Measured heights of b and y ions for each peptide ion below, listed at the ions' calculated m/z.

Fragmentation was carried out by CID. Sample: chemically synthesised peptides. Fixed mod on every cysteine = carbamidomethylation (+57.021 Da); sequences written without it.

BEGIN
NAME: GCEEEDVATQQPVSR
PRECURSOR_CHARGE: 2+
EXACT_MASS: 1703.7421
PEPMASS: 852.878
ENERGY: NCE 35
Mz:262.151 ab:5 ann:y_2+
Mz:347.102 ab:2 ann:b_3+
Mz:361.219 ab:1 ann:y_3+
Mz:408.222 ab:1 ann:y_7++
Mz:458.272 ab:97 ann:y_4+
Mz:476.145 ab:4 ann:b_4+
Mz:493.275 ab:1 ann:y_9++
Mz:586.331 ab:73 ann:y_5+
Mz:605.187 ab:6 ann:b_5+
Mz:615.310 ab:1 ann:y_11++
Mz:714.389 ab:37 ann:y_6+
Mz:720.214 ab:10 ann:b_6+
Mz:744.352 ab:4 ann:y_13++
Mz:815.437 ab:79 ann:y_7+
Mz:819.283 ab:57 ann:b_7+
Mz:824.368 ab:1 ann:y_14++
Mz:886.474 ab:100 ann:y_8+
Mz:890.320 ab:42 ann:b_8+
Mz:985.543 ab:19 ann:y_9+
Mz:991.367 ab:23 ann:b_9+
Mz:1100.569 ab:20 ann:y_10+
Mz:1119.426 ab:41 ann:b_10+
Mz:1229.612 ab:31 ann:y_11+
Mz:1247.484 ab:69 ann:b_11+
Mz:1344.537 ab:1 ann:b_12+
Mz:1358.655 ab:5 ann:y_12+
Mz:1443.606 ab:11 ann:b_13+
Mz:1487.697 ab:2 ann:y_13+
Mz:1530.638 ab:6 ann:b_14+
END

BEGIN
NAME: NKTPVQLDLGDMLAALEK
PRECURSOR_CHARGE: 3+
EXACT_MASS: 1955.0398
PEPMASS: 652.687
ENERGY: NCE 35
Mz:195.123 ab:1 ann:y_3++
Mz:221.126 ab:1 ann:b_4++
Mz:243.145 ab:9 ann:b_2+
Mz:266.160 ab:1 ann:y_5++
Mz:270.661 ab:1 ann:b_5++
Mz:276.155 ab:11 ann:y_2+
Mz:322.703 ab:1 ann:y_6++
Mz:334.690 ab:6 ann:b_6++
Mz:344.193 ab:6 ann:b_3+
Mz:388.223 ab:2 ann:y_7++
Mz:389.239 ab:23 ann:y_3+
Mz:391.232 ab:10 ann:b_7++
Mz:441.246 ab:2 ann:b_4+
Mz:445.736 ab:2 ann:y_8++
Mz:448.745 ab:24 ann:b_8++
Mz:460.277 ab:71 ann:y_4+
Mz:474.247 ab:3 ann:y_9++
Mz:505.287 ab:38 ann:b_9++
Mz:531.314 ab:86 ann:y_5+
Mz:533.798 ab:15 ann:b_10++
Mz:540.314 ab:11 ann:b_5+
Mz:588.302 ab:6 ann:y_11++
Mz:591.312 ab:25 ann:b_11++
Mz:644.398 ab:46 ann:y_6+
Mz:656.832 ab:2 ann:b_12++
Mz:668.373 ab:13 ann:b_6+
Mz:708.874 ab:8 ann:y_13++
Mz:713.374 ab:55 ann:b_13++
Mz:748.893 ab:86 ann:b_14++
Mz:758.408 ab:2 ann:y_14++
Mz:775.438 ab:35 ann:y_7+
Mz:781.457 ab:8 ann:b_7+
Mz:784.411 ab:45 ann:b_15++
Mz:806.934 ab:12 ann:y_15++
Mz:840.953 ab:45 ann:b_16++
Mz:857.458 ab:23 ann:y_16++
Mz:890.465 ab:32 ann:y_8+
Mz:896.484 ab:41 ann:b_8+
Mz:905.474 ab:41 ann:b_17++
Mz:921.506 ab:2 ann:y_17++
Mz:947.487 ab:100 ann:y_9+
Mz:1009.568 ab:2 ann:b_9+
Mz:1060.571 ab:14 ann:y_10+
Mz:1066.589 ab:1 ann:b_10+
Mz:1175.598 ab:10 ann:y_11+
Mz:1181.616 ab:1 ann:b_11+
Mz:1288.682 ab:3 ann:y_12+
Mz:1312.657 ab:1 ann:b_12+
Mz:1416.740 ab:1 ann:y_13+
Mz:1425.741 ab:1 ann:b_13+
Mz:1496.778 ab:1 ann:b_14+
Mz:1567.815 ab:1 ann:b_15+
END

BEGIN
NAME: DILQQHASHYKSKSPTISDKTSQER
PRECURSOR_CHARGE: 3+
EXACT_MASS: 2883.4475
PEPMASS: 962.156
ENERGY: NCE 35
Mz:304.162 ab:1 ann:y_2+
Mz:310.654 ab:1 ann:y_5++
Mz:342.202 ab:3 ann:b_3+
Mz:368.193 ab:1 ann:b_6++
Mz:374.701 ab:1 ann:y_6++
Mz:432.215 ab:1 ann:y_7++
Mz:432.220 ab:1 ann:y_3+
Mz:447.227 ab:1 ann:b_8++
Mz:470.261 ab:3 ann:b_4+
Mz:475.731 ab:1 ann:y_8++
Mz:515.757 ab:2 ann:b_9++
Mz:519.252 ab:7 ann:y_4+
Mz:532.273 ab:4 ann:y_9++
Mz:582.796 ab:2 ann:y_10++
Mz:597.289 ab:4 ann:b_10++
Mz:598.320 ab:4 ann:b_5+
Mz:620.300 ab:13 ann:y_5+
Mz:631.323 ab:13 ann:y_11++
Mz:661.336 ab:8 ann:b_11++
Mz:674.839 ab:26 ann:y_12++
Mz:704.852 ab:11 ann:b_12++
Mz:735.378 ab:12 ann:b_6+
Mz:738.886 ab:8 ann:y_13++
Mz:748.395 ab:68 ann:y_6+
Mz:768.900 ab:40 ann:b_13++
Mz:782.402 ab:23 ann:y_14++
Mz:806.416 ab:21 ann:b_7+
Mz:812.416 ab:22 ann:b_14++
Mz:846.450 ab:17 ann:y_15++
Mz:860.942 ab:3 ann:b_15++
Mz:863.422 ab:14 ann:y_7+
Mz:893.448 ab:11 ann:b_8+
Mz:911.466 ab:7 ann:b_16++
Mz:927.981 ab:21 ann:y_16++
Mz:950.454 ab:34 ann:y_8+
Mz:968.008 ab:3 ann:b_17++
Mz:996.511 ab:13 ann:y_17++
Mz:1011.524 ab:10 ann:b_18++
Mz:1030.506 ab:13 ann:b_9+
Mz:1040.027 ab:35 ann:y_18++
Mz:1063.538 ab:12 ann:y_9+
Mz:1069.037 ab:44 ann:b_19++
Mz:1075.545 ab:37 ann:y_19++
Mz:1133.085 ab:8 ann:b_20++
Mz:1144.075 ab:58 ann:y_20++
Mz:1164.585 ab:9 ann:y_10+
Mz:1183.609 ab:2 ann:b_21++
Mz:1193.570 ab:19 ann:b_10+
Mz:1208.104 ab:15 ann:y_21++
Mz:1227.125 ab:2 ann:b_22++
Mz:1261.638 ab:100 ann:y_11+
Mz:1272.134 ab:8 ann:y_22++
Mz:1291.154 ab:3 ann:b_23++
Mz:1321.665 ab:12 ann:b_11+
Mz:1328.676 ab:8 ann:y_23++
Mz:1348.670 ab:51 ann:y_12+
Mz:1355.675 ab:17 ann:b_24++
Mz:1408.697 ab:2 ann:b_12+
Mz:1476.765 ab:5 ann:y_13+
Mz:1536.792 ab:8 ann:b_13+
Mz:1563.797 ab:8 ann:y_14+
Mz:1623.824 ab:1 ann:b_14+
Mz:1691.892 ab:2 ann:y_15+
Mz:1720.877 ab:1 ann:b_15+
Mz:1854.956 ab:1 ann:y_16+
END

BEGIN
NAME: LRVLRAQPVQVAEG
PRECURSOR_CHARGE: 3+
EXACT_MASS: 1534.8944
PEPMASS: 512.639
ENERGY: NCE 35
Mz:185.134 ab:1 ann:b_3++
Mz:205.082 ab:7 ann:y_2+
Mz:270.192 ab:1 ann:b_2+
Mz:276.119 ab:3 ann:y_3+
Mz:355.245 ab:1 ann:b_6++
Mz:369.261 ab:1 ann:b_3+
Mz:375.187 ab:2 ann:y_4+
Mz:419.275 ab:1 ann:b_7++
Mz:482.345 ab:2 ann:b_4+
Mz:503.246 ab:4 ann:y_5+
Mz:517.335 ab:1 ann:b_9++
Mz:581.364 ab:16 ann:b_10++
Mz:602.314 ab:1 ann:y_6+
Mz:630.899 ab:72 ann:b_11++
Mz:638.446 ab:1 ann:b_5+
Mz:666.417 ab:100 ann:b_12++
Mz:699.367 ab:1 ann:y_7+
Mz:711.912 ab:1 ann:y_13++
Mz:730.938 ab:11 ann:b_13++
Mz:837.542 ab:1 ann:b_7+
Mz:898.463 ab:1 ann:y_9+
Mz:934.594 ab:1 ann:b_8+
END

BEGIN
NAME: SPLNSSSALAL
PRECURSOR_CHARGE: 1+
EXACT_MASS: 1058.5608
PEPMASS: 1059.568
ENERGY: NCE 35
Mz:298.176 ab:1 ann:b_3+
Mz:412.219 ab:13 ann:b_4+
Mz:474.292 ab:1 ann:y_5+
Mz:499.251 ab:10 ann:b_5+
Mz:561.324 ab:1 ann:y_6+
Mz:586.283 ab:7 ann:b_6+
Mz:648.356 ab:2 ann:y_7+
Mz:673.315 ab:6 ann:b_7+
Mz:744.352 ab:21 ann:b_8+
Mz:762.399 ab:3 ann:y_8+
Mz:857.436 ab:76 ann:b_9+
Mz:875.483 ab:12 ann:y_9+
Mz:928.473 ab:100 ann:b_10+
Mz:972.536 ab:2 ann:y_10+
END

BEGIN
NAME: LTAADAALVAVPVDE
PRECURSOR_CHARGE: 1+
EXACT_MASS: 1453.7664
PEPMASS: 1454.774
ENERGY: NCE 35
Mz:459.209 ab:1 ann:y_4+
Mz:472.240 ab:1 ann:b_5+
Mz:543.277 ab:1 ann:b_6+
Mz:558.277 ab:1 ann:y_5+
Mz:614.314 ab:2 ann:b_7+
Mz:629.314 ab:1 ann:y_6+
Mz:727.398 ab:4 ann:b_8+
Mz:728.383 ab:2 ann:y_7+
Mz:826.467 ab:22 ann:b_9+
Mz:841.467 ab:1 ann:y_8+
Mz:897.504 ab:41 ann:b_10+
Mz:912.504 ab:1 ann:y_9+
Mz:983.541 ab:1 ann:y_10+
Mz:996.572 ab:100 ann:b_11+
Mz:1093.625 ab:2 ann:b_12+
Mz:1098.568 ab:1 ann:y_11+
Mz:1169.605 ab:1 ann:y_12+
Mz:1192.694 ab:3 ann:b_13+
Mz:1240.642 ab:1 ann:y_13+
Mz:1307.721 ab:2 ann:b_14+
Mz:1341.690 ab:1 ann:y_14+
END

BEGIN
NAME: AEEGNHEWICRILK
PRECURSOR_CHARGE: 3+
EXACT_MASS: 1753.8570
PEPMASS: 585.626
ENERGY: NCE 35
Mz:187.144 ab:1 ann:y_3++
Mz:201.087 ab:21 ann:b_2+
Mz:260.197 ab:2 ann:y_2+
Mz:330.130 ab:3 ann:b_3+
Mz:345.210 ab:2 ann:y_5++
Mz:373.281 ab:1 ann:y_3+
Mz:387.151 ab:1 ann:b_4+
Mz:401.752 ab:3 ann:y_6++
Mz:477.191 ab:2 ann:b_8++
Mz:494.792 ab:12 ann:y_7++
Mz:501.194 ab:1 ann:b_5+
Mz:529.382 ab:2 ann:y_4+
Mz:533.733 ab:1 ann:b_9++
Mz:559.313 ab:13 ann:y_8++
Mz:613.748 ab:1 ann:b_10++
Mz:627.842 ab:10 ann:y_9++
Mz:638.253 ab:2 ann:b_6+
Mz:684.864 ab:9 ann:y_10++
Mz:689.413 ab:8 ann:y_5+
Mz:691.799 ab:4 ann:b_11++
Mz:713.375 ab:100 ann:y_11++
Mz:748.341 ab:15 ann:b_12++
Mz:767.295 ab:5 ann:b_7+
Mz:802.497 ab:4 ann:y_6+
Mz:804.883 ab:35 ann:b_13++
Mz:842.417 ab:26 ann:y_13++
Mz:953.375 ab:2 ann:b_8+
Mz:988.576 ab:3 ann:y_7+
Mz:1066.459 ab:1 ann:b_9+
Mz:1117.619 ab:1 ann:y_8+
Mz:1226.490 ab:1 ann:b_10+
Mz:1254.678 ab:1 ann:y_9+
Mz:1425.742 ab:1 ann:y_11+
END

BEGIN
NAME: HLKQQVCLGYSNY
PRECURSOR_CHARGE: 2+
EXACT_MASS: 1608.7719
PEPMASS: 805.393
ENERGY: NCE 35
Mz:251.150 ab:23 ann:b_2+
Mz:296.124 ab:8 ann:y_2+
Mz:379.245 ab:4 ann:b_3+
Mz:383.156 ab:14 ann:y_3+
Mz:504.276 ab:5 ann:b_8++
Mz:507.304 ab:6 ann:b_4+
Mz:532.787 ab:5 ann:b_9++
Mz:546.219 ab:10 ann:y_4+
Mz:603.241 ab:20 ann:y_5+
Mz:614.319 ab:20 ann:b_10++
Mz:635.362 ab:28 ann:b_5+
Mz:657.835 ab:18 ann:b_11++
Mz:680.322 ab:2 ann:y_11++
Mz:714.856 ab:68 ann:b_12++
Mz:716.325 ab:44 ann:y_6+
Mz:734.431 ab:92 ann:b_6+
Mz:736.864 ab:5 ann:y_12++
Mz:876.356 ab:53 ann:y_7+
Mz:894.461 ab:35 ann:b_7+
Mz:975.424 ab:14 ann:y_8+
Mz:1007.545 ab:100 ann:b_8+
Mz:1064.567 ab:32 ann:b_9+
Mz:1103.483 ab:7 ann:y_9+
Mz:1227.630 ab:54 ann:b_10+
Mz:1231.541 ab:11 ann:y_10+
Mz:1314.662 ab:13 ann:b_11+
Mz:1359.636 ab:47 ann:y_11+
Mz:1428.705 ab:1 ann:b_12+
Mz:1472.720 ab:9 ann:y_12+
END

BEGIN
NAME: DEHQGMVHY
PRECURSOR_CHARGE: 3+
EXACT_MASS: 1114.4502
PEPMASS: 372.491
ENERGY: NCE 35
Mz:160.074 ab:1 ann:y_2++
Mz:182.081 ab:41 ann:y_1+
Mz:209.608 ab:5 ann:y_3++
Mz:245.077 ab:22 ann:b_2+
Mz:255.601 ab:7 ann:b_4++
Mz:275.128 ab:13 ann:y_4++
Mz:284.112 ab:9 ann:b_5++
Mz:303.639 ab:8 ann:y_5++
Mz:319.140 ab:12 ann:y_2+
Mz:349.632 ab:18 ann:b_6++
Mz:367.668 ab:7 ann:y_6++
Mz:382.136 ab:10 ann:b_3+
Mz:399.166 ab:6 ann:b_7++
Mz:418.208 ab:59 ann:y_3+
Mz:436.198 ab:63 ann:y_7++
Mz:500.719 ab:100 ann:y_8++
Mz:510.194 ab:4 ann:b_4+
Mz:549.249 ab:22 ann:y_4+
Mz:567.216 ab:3 ann:b_5+
Mz:606.270 ab:9 ann:y_5+
Mz:698.256 ab:1 ann:b_6+
Mz:734.329 ab:1 ann:y_6+
Mz:797.325 ab:2 ann:b_7+
END

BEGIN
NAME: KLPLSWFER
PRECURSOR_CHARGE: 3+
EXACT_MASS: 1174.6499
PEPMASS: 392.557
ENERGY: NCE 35
Mz:152.584 ab:1 ann:y_2++
Mz:170.123 ab:1 ann:b_3++
Mz:175.119 ab:3 ann:y_1+
Mz:226.119 ab:28 ann:y_3++
Mz:226.665 ab:28 ann:b_4++
Mz:242.186 ab:10 ann:b_2+
Mz:270.181 ab:12 ann:b_5++
Mz:304.162 ab:25 ann:y_2+
Mz:319.158 ab:55 ann:y_4++
Mz:339.239 ab:3 ann:b_3+
Mz:362.674 ab:12 ann:y_5++
Mz:363.221 ab:69 ann:b_6++
Mz:419.216 ab:1 ann:y_6++
Mz:451.230 ab:100 ann:y_3+
Mz:452.323 ab:51 ann:b_4+
Mz:467.743 ab:7 ann:y_7++
Mz:501.276 ab:3 ann:b_8++
Mz:524.285 ab:2 ann:y_8++
Mz:539.355 ab:32 ann:b_5+
Mz:637.309 ab:17 ann:y_4+
Mz:724.341 ab:2 ann:y_5+
Mz:725.434 ab:13 ann:b_6+
Mz:837.425 ab:1 ann:y_6+
Mz:872.503 ab:1 ann:b_7+
END

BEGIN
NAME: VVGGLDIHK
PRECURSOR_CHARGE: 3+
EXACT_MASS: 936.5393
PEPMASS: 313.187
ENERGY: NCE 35
Mz:147.113 ab:1 ann:y_1+
Mz:199.132 ab:17 ann:y_3++
Mz:199.144 ab:17 ann:b_2+
Mz:256.166 ab:1 ann:b_3+
Mz:256.645 ab:1 ann:y_4++
Mz:284.172 ab:1 ann:y_2+
Mz:313.187 ab:1 ann:b_4+
Mz:341.698 ab:1 ann:y_6++
Mz:370.208 ab:100 ann:y_7++
Mz:396.224 ab:1 ann:b_8++
Mz:397.256 ab:1 ann:y_3+
Mz:419.743 ab:17 ann:y_8++
Mz:426.271 ab:1 ann:b_5+
Mz:512.283 ab:1 ann:y_4+
Mz:541.298 ab:2 ann:b_6+
Mz:625.367 ab:1 ann:y_5+
Mz:739.410 ab:1 ann:y_7+
END

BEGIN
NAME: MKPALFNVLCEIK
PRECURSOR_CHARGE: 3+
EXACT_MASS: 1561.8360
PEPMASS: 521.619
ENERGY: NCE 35
Mz:147.113 ab:1 ann:y_1+
Mz:179.101 ab:1 ann:b_3++
Mz:195.123 ab:1 ann:y_3++
Mz:260.143 ab:15 ann:b_2+
Mz:260.197 ab:15 ann:y_2+
Mz:271.162 ab:1 ann:b_5++
Mz:275.139 ab:2 ann:y_4++
Mz:331.681 ab:13 ann:y_5++
Mz:344.696 ab:7 ann:b_6++
Mz:357.195 ab:1 ann:b_3+
Mz:381.215 ab:5 ann:y_6++
Mz:389.239 ab:4 ann:y_3+
Mz:401.718 ab:13 ann:b_7++
Mz:428.233 ab:4 ann:b_4+
Mz:438.236 ab:18 ann:y_7++
Mz:451.252 ab:58 ann:b_8++
Mz:507.794 ab:16 ann:b_9++
Mz:511.771 ab:20 ann:y_8++
Mz:541.317 ab:7 ann:b_5+
Mz:549.270 ab:47 ann:y_4+
Mz:568.313 ab:1 ann:y_9++
Mz:587.809 ab:4 ann:b_10++
Mz:652.331 ab:59 ann:b_11++
Mz:652.358 ab:59 ann:y_11++
Mz:662.354 ab:100 ann:y_5+
Mz:688.385 ab:14 ann:b_6+
Mz:708.873 ab:22 ann:b_12++
Mz:716.405 ab:12 ann:y_12++
Mz:761.423 ab:17 ann:y_6+
Mz:802.428 ab:10 ann:b_7+
Mz:875.466 ab:11 ann:y_7+
Mz:901.496 ab:7 ann:b_8+
Mz:1014.581 ab:1 ann:b_9+
Mz:1022.534 ab:1 ann:y_8+
Mz:1135.618 ab:1 ann:y_9+
Mz:1303.654 ab:1 ann:b_11+
Mz:1303.708 ab:1 ann:y_11+
END